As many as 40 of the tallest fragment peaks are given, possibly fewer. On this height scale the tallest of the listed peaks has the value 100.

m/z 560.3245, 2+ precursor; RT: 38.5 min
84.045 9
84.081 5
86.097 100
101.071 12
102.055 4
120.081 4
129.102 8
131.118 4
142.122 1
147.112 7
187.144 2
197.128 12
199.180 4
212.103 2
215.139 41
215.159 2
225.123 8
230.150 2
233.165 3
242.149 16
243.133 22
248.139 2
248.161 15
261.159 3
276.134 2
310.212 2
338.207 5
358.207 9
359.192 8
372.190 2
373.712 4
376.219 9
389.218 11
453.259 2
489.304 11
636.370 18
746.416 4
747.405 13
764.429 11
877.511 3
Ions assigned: y1 +K at 147.112, y2 +T at 248.161, y3 +Q at 376.219, y4 +L at 489.304, y5 +F at 636.370, y6 +Q at 764.429, y7 +I at 877.511, b2 +EL at 243.133, y1-H2O at 129.102, y2-H2O at 230.150, y3-H2O at 358.207, y3-NH3 at 359.192, y6-H2O at 746.416, y6-NH3 at 747.405, y6-H2O^2 at 373.712, b2-H2O at 225.123, b3-H2O at 338.207, a1 at 102.055, a2 at 215.139, internal FL-CO at 233.165, internal IQ at 242.149, internal QF-CO at 248.139, internal FL at 261.159, internal QF at 276.134, internal IQF at 389.218, imm(E-H2O) at 84.045, imm(K-NH3) at 84.081, imm(L/I) at 86.097, imm(Q) at 101.071, imm(F) at 120.081
Candidates:
1) ELIQFLQTK (99%)
Mods: none | Calculated mass: 1118.6336 Da | Mass error: +0.8 ppm | Intensity explained: 92% | Cleavages seen: 7 of 8 | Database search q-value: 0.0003 | Stretches of unproven order: E1-L2

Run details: Cleavage enzyme: trypsin. MS/MS acquired on Q Exactive.